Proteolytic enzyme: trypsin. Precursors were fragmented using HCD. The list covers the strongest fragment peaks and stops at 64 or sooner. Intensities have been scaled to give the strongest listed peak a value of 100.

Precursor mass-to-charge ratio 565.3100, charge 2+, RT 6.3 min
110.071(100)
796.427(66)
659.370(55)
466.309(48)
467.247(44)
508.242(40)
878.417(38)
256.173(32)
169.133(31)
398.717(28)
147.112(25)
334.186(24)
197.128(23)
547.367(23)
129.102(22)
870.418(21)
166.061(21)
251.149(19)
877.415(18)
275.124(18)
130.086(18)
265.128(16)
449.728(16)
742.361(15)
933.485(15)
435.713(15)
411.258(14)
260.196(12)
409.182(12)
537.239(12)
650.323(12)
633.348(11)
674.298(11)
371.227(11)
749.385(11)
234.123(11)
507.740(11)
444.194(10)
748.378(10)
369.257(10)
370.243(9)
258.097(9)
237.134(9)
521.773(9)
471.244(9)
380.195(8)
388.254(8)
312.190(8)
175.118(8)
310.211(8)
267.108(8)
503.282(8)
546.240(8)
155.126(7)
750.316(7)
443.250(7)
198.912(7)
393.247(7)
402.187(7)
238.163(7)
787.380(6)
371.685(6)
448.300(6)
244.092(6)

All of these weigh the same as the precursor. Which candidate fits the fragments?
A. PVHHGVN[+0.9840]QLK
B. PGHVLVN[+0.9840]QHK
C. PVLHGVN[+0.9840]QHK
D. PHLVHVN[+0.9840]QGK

Answer: A

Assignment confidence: 0.99
Peak assignments: y1 = 147.11, y2 = 260.20, y3 = 388.25, y4 = 503.28, y6 = 659.37, y7 = 796.43, y7²⁺ = 398.72, y8 = 933.49, y8²⁺ = 467.25, b2 = 197.13, b3 = 334.19, b4 = 471.24, b7 = 742.36, b7²⁺ = 371.69, b8 = 870.42, b8²⁺ = 435.71, y1-H2O = 129.10, y1-NH3 = 130.09, y3-H2O = 370.24, y3-NH3 = 371.23, a2 = 169.13, a4 = 443.25, VH internal = 237.13, N[+0.9840]Q internal = 244.09, HH internal = 275.12, HGVN[+0.9840] internal = 409.18, H immonium = 110.07